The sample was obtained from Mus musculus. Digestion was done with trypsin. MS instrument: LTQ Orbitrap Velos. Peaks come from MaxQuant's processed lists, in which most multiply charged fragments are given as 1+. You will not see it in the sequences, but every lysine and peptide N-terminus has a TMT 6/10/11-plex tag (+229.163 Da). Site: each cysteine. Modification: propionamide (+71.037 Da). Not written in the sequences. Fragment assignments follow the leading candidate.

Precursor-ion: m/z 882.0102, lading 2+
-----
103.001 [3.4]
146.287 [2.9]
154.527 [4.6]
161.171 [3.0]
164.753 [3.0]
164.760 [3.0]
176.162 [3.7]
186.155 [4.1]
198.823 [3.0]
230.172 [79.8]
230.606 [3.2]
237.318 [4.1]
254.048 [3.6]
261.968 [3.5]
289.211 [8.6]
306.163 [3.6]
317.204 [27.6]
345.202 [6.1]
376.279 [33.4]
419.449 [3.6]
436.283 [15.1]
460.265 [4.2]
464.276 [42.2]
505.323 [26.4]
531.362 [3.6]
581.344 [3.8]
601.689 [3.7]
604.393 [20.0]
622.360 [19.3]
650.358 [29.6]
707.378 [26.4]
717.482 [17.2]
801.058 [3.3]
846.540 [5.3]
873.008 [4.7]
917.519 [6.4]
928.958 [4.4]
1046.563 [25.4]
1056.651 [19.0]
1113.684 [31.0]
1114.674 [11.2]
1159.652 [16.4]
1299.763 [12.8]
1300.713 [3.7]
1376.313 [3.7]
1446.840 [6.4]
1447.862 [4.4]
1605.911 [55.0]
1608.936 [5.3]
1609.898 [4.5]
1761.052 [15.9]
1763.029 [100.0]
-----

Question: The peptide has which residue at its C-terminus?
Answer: Lysine (K)

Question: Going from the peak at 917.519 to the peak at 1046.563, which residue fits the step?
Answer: The spacing comes out at 129.044. That corresponds to glutamate (E), residue mass 129.043.

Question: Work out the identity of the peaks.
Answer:
376.279	y1 +K
505.323	y2 +E
604.393	y3 +V
717.482	y4 +L
1056.651	y7 +PLE
1113.684	y8 +G
1299.763	y9 +W
1446.840	y10 +F
317.204	b1 +S
464.276	b2 +F
650.358	b3 +W
707.378	b4 +G
917.519	b6 +PL
1046.563	b7 +E
1159.652	b8 +L
289.211	a1
436.283	a2
622.360	a3
873.008	p-H2O²⁺
1763.029	p
230.172	whole tag

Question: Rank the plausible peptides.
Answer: SFWGPLELVEK, probability 99%